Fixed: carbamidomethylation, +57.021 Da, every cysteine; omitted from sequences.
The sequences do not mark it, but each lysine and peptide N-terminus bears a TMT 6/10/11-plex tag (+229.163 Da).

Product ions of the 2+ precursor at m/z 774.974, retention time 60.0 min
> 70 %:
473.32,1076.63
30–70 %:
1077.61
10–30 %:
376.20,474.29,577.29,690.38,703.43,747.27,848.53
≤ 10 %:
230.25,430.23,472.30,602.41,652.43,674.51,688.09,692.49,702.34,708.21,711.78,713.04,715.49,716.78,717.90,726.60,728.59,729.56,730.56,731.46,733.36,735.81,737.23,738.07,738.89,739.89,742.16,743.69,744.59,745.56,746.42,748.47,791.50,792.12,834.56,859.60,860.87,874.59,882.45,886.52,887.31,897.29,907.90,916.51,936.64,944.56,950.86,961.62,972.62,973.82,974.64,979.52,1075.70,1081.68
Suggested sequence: SIFLGTIDPK, 0.99
Mods: only the fixed ones | Chemical formula: C67[13C]8H123N13[15N]2O19 | Intensity explained: 47% | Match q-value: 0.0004 | Measured neutral mass: 1547.933 Da | Order not shown by the fragments: S1-I2, G5-T6
Peak assignments:
| m/z | ion |
|---|---|
| 376.20 | y1 |
| 430.23 | b2 |
| 473.32 | y2 |
| 474.29 | y2 isotope |
| 577.29 | b3 |
| 690.38 | b4 |
| 848.53 | b6 |
| 859.60 | y6 |
| 961.62 | b7 |
| 972.62 | y7 |
| 1076.63 | b8 |
| 1077.61 | b8 isotope |

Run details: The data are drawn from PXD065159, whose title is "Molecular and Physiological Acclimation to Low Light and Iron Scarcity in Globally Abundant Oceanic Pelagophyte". In terms of species, the sample is from Pelagomonas calceolata. Cell pellets lysed, proteins reduced, alkylated, trypsin digested, C18 desalted, TMT10plex labelled with pooled reference channels, five sets fractionated by high-pH C18 and analysed on an LTQ Orbitrap Velos. Experimental condition: strain: CCMP1756; material: cells; medium: Aquil synthetic seawater; mixed conditions: iron replete, deplete and resupply at high and low light, day and night, plus pooled reference; fraction: 9. Cleaved with trypsin. Acquisition details: instrument LTQ Orbitrap Velos, fragmentation CID. The fragment scans are low resolution (about ±0.5 m/z).